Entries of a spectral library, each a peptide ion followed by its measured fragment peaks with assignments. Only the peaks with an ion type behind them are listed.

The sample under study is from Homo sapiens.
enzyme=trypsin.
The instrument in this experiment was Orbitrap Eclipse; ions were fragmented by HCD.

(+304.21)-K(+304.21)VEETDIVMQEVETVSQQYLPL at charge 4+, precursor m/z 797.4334
761.950 100 "b8++"; 655.875 89 "b6++"; 229.154 84 "y2"; 712.416 78 "b7++"; 956.020 32 "b11++"; 827.471 28 "b9++"; 892.001 19 "b10++ 13C"; 891.499 16 "b10++"
136.075 12 "Y immonium"; 258.108 11 "int(QE)"; 216.097 10 "int(SQ)"; 1112.093 9 "b14-NH3++"; 260.105 9 "int(MQ)"; 389.148 8 "int(MQE)"; 344.155 8 "int(SQQ)"; 547.838 7 "b4++"
240.097 6 "int(QE-H2O)"; 1111.592 6 "b14-H2O++"; 201.123 5 "int(TV)"; 1005.554 5 "b12++"; 229.117 5 "int(VE)"; 418.796 5 "b2++"; 483.317 5 "b3++"; 598.362 5 "b5++"
305.213 4 "tag ion"; 292.128 4 "int(QY)"; 257.123 4 "int(QQ)"; 1310.741 3 "b6"; 264.133 3 "int(QY-CO)"; 507.218 3 "int(SQQY)"; 1522.894 3 "b8"; 342.238 3 "y3"
Match confidence: 0.99